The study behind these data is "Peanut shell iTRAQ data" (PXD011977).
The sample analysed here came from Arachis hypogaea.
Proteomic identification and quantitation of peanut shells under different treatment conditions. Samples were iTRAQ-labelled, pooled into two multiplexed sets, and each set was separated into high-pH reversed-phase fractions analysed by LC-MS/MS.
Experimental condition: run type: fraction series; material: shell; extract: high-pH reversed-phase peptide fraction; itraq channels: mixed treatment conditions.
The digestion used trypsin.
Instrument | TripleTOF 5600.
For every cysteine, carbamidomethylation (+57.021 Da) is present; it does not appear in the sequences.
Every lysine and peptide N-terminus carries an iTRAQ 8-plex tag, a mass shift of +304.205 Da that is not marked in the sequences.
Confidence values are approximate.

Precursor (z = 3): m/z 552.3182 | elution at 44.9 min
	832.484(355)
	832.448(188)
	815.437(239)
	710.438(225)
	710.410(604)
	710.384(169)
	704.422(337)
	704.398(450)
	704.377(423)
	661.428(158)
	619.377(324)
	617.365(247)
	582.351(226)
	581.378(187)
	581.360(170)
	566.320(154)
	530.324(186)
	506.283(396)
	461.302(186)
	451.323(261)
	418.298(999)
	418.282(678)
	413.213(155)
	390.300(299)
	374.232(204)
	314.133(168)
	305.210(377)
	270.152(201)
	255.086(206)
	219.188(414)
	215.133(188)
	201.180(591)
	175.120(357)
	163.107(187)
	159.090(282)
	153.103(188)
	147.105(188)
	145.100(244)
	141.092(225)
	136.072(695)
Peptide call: LYEIQSSLLER
Assignment confidence: 99%
Observed mass: 1653.933 Da
Stretches of unproven order: L8-E10
Peaks accounted for: 175.120 [y1] | 530.324 [y4] | 617.365 [y5] | 704.398 [y6] | 832.448 [y7] | 418.298 [b1] | 581.360 [b2] | 710.410 [b3] | 815.437 [y7-NH3] | 390.300 [a1]